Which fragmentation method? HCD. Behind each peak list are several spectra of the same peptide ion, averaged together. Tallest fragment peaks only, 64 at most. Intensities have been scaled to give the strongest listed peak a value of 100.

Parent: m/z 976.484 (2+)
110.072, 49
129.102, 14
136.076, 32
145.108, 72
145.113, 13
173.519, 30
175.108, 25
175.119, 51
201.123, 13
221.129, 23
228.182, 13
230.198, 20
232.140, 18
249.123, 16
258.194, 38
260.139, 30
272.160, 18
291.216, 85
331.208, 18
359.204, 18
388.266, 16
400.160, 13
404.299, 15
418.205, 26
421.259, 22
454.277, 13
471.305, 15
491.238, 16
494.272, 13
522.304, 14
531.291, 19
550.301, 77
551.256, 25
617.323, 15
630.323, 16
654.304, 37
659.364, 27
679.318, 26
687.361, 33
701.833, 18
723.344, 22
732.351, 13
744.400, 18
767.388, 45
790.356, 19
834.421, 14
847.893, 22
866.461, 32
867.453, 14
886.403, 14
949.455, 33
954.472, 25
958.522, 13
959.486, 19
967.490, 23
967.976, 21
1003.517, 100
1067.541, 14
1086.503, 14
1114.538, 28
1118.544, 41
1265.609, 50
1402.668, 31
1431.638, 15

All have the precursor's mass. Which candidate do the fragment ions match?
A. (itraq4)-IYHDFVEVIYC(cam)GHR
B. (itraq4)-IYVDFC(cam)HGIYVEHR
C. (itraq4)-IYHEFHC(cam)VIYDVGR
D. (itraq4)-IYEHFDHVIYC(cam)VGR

(itraq4)-IYEHFDHVIYC(cam)VGR, choice D. Totals of matched b and y ions: 4 for A, 4 for B, 11 for C and 20 for D.

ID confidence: 99%
Fragment assignments:
ion	m/z
imm H	110.072
imm Y	136.076
tag ion	145.108
y1	175.119
a1	230.198
y2	232.140
b1	258.194
y3	331.208
int. HFD	400.160
b2	421.259
y4	491.238
a3	522.304
b3	550.301
y9-NH3²⁺	551.256
y5	654.304
a4	659.364
b4	687.361
y11²⁺	701.833
y6	767.388
b5	834.421
y13²⁺	847.893
y7	866.461
y7 isotope	867.453
b6	949.455
precursor-H2O²⁺	967.490
precursor-NH3²⁺	967.976
y8	1003.517
b7	1086.503
y9	1118.544
y10	1265.609
y11	1402.668